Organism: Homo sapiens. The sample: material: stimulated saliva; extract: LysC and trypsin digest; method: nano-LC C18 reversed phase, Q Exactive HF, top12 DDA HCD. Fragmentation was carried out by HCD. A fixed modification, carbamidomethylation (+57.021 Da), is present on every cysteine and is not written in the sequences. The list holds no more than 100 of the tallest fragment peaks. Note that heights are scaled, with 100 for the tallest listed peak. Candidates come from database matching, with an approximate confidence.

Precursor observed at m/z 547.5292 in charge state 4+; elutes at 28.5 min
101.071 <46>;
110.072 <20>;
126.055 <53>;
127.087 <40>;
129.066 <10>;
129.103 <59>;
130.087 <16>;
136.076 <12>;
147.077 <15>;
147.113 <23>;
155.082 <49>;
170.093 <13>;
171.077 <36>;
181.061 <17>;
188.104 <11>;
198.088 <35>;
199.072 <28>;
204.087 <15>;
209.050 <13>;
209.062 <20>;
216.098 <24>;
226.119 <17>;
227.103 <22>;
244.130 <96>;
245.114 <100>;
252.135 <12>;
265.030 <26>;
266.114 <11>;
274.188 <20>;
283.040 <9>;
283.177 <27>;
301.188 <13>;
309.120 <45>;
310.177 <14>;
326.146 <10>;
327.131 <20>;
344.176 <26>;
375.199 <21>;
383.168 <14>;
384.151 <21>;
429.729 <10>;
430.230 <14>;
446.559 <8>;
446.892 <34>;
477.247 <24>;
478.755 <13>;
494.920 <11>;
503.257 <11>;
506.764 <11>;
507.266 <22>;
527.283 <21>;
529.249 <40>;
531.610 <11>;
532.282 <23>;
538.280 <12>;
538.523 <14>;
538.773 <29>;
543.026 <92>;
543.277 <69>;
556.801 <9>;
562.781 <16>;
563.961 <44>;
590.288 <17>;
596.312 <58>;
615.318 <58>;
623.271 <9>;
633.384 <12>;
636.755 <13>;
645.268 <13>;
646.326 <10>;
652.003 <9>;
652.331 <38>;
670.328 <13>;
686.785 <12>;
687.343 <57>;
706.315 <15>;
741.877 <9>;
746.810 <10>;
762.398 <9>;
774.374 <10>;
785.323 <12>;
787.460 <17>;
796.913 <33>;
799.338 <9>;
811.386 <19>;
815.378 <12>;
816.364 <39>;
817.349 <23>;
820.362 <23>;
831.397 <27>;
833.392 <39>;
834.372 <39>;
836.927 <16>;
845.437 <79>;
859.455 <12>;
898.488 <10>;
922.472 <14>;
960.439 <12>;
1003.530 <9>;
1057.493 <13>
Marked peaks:
m/z 147.113: y1
m/z 375.199: y4
m/z 188.104: y4²⁺
m/z 503.257: y5
m/z 252.135: y5²⁺
m/z 590.288: y6
m/z 687.343: y7
m/z 344.176: y7²⁺
m/z 774.374: y8
m/z 831.397: y9
m/z 960.439: y10
m/z 1057.493: y11
m/z 529.249: y11²⁺
m/z 670.328: y14²⁺
m/z 796.913: y16²⁺
m/z 531.610: y16³⁺
m/z 845.437: y17²⁺
m/z 563.961: y17³⁺
m/z 596.312: y18³⁺
m/z 922.472: y19²⁺
m/z 615.318: y19³⁺
m/z 216.098: b2
m/z 129.103: y1-H2O
m/z 130.087: y1-NH3
m/z 244.130: y2-NH3
m/z 836.927: y17-NH3²⁺
m/z 198.088: b2-H2O
m/z 199.072: b2-NH3
m/z 326.146: b3-H2O
m/z 327.131: b3-NH3
m/z 383.168: b4-H2O
m/z 384.151: b4-NH3
m/z 556.801: b11-H2O²⁺
m/z 741.877: b15-H2O²⁺
m/z 101.071: a1
m/z 543.026: prec-H2O⁴⁺
m/z 543.277: prec-NH3⁴⁺
m/z 127.087: internal GP-CO
m/z 155.082: internal GP
m/z 227.103: internal PE
m/z 283.177: internal PGK
m/z 633.384: internal PPRPGK
Suggested sequence: QSQGPPPRPGKPEGSPSQGGNK
P(correct): 0.99
Chemical formula: C91H147N31O32 | Calculated mass: 2186.0828 Da | Backbone bonds with an ion: 15 of 21 | Measured neutral mass: 2186.088 Da